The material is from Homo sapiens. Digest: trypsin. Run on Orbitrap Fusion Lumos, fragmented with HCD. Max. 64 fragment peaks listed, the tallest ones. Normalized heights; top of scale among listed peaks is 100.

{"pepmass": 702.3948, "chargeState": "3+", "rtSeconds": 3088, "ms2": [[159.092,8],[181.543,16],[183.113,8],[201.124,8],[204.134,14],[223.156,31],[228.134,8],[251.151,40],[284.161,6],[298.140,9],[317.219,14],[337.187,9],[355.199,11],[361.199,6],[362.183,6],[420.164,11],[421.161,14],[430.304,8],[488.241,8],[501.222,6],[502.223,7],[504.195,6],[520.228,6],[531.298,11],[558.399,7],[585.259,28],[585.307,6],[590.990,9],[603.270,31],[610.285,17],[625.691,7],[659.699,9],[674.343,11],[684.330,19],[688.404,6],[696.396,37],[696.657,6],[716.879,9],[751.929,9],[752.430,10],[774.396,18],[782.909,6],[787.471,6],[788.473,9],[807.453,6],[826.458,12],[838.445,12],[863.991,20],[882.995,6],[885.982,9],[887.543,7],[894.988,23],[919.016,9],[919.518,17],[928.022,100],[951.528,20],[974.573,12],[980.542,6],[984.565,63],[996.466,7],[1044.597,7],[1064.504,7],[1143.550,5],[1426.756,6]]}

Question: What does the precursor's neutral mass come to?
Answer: 2104.163 Da = 3 × (m/z − 1.00728).

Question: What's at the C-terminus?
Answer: Lysine (K)

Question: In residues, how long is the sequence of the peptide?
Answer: 18 residues.

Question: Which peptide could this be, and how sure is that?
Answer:
1. HLQLAIRNDEELN[Deamidated]KLLGK (almost certain, 98%)

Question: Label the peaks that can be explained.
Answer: 204.134 (y2), 317.219 (y3), 430.304 (y4), 558.399 (y5), 1044.597 (y9), 807.453 (y14²⁺), 863.991 (y15²⁺), 928.022 (y16²⁺), 984.565 (y17²⁺), 251.151 (b2), 531.298 (b9²⁺), 716.879 (b12²⁺), 774.396 (b13²⁺), 838.445 (b14²⁺), 894.988 (b15²⁺), 951.528 (b16²⁺), 919.016 (y16-H2O²⁺), 361.199 (b3-H2O), 362.183 (b3-NH3), 885.982 (b15-H2O²⁺), 223.156 (a2), 696.396 (p-H2O³⁺), 919.518 (y16-H2O²⁺ M+1)

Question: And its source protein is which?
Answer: Histone H2A type 1-D (H2AC7, P20671), residues 83 to 100 (shared; other genes: 6).

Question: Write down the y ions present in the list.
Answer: y2, y3, y4, y5, y9, y14, y15, y16 and y17.

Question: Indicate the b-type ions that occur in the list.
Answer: b2, b9, b12, b13, b14, b15 and b16.